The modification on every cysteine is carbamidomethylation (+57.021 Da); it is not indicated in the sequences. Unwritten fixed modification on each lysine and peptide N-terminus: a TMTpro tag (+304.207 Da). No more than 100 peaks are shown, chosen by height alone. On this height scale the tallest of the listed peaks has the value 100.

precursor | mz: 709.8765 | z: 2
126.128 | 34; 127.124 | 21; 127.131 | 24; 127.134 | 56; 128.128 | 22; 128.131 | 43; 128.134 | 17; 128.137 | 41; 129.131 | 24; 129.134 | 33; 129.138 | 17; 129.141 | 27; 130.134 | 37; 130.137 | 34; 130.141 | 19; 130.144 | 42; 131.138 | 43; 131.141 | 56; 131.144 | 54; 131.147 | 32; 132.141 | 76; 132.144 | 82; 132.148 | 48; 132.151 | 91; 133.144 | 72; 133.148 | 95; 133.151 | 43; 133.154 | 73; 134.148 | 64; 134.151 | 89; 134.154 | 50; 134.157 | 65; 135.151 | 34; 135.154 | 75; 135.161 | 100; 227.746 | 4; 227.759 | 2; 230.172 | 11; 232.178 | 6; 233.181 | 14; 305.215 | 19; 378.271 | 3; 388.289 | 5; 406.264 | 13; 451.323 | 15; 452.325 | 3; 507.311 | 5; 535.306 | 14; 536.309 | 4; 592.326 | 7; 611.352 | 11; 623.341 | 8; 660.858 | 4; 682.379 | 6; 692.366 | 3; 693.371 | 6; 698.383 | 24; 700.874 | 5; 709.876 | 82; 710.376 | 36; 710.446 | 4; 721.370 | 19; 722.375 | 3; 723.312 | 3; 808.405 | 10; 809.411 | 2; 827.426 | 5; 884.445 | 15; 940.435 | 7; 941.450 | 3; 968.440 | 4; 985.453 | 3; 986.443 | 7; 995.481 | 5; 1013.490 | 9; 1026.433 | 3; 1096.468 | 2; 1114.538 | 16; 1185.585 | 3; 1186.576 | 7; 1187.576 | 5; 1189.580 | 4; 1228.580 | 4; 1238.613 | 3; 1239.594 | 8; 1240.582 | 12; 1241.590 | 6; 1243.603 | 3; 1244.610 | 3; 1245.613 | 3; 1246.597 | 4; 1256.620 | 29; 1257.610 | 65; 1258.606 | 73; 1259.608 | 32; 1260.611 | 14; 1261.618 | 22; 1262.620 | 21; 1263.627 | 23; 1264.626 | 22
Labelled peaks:
451.323	y1
611.352	y2
698.383	y3
827.426	y4
884.445	y5
1013.490	y6
406.264	b1
535.306	b2
592.326	b3
721.370	b4
808.405	b5
968.440	b6
809.411	y4-18
995.481	y6-18
378.271	a1
507.311	a2
693.371	a4
940.435	a6
700.874	parent-18^2
709.876	parent^2
305.215	cleaved tag
126.128	tag reporter
127.124	tag reporter
127.131	tag reporter
127.134	tag reporter
128.128	tag reporter
128.131	tag reporter
128.134	tag reporter
128.137	tag reporter
129.131	tag reporter
129.134	tag reporter
129.138	tag reporter
129.141	tag reporter
130.134	tag reporter
130.137	tag reporter
130.141	tag reporter
130.144	tag reporter
131.138	tag reporter
131.141	tag reporter
131.144	tag reporter
131.147	tag reporter
132.141	tag reporter
132.144	tag reporter
132.148	tag reporter
132.151	tag reporter
133.144	tag reporter
133.148	tag reporter
133.151	tag reporter
133.154	tag reporter
134.148	tag reporter
134.151	tag reporter
134.154	tag reporter
134.157	tag reporter
135.151	tag reporter
135.154	tag reporter
135.161	tag reporter
452.325	y1 isotope
536.309	b2 isotope
710.376	parent^2 isotope
722.375	b4 isotope
Possible sequences:
#1 TEGESCK | 99%
Modifications: only the fixed ones; Elemental formula: C46[13C]14H101N11[15N]4O21S; Backbone bonds with an ion: 6 of 6; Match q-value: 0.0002; Source protein: Serotransferrin (TF, Q29443); Residues: 436-442; Taxon: Bos taurus; Observed mass: 1417.738 Da

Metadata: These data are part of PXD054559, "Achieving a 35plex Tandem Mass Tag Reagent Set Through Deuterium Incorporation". The biological material was derived from Homo sapiens. Conditions of this sample: material: cells. Digestion: trypsin. Peptides were fragmented with HCD.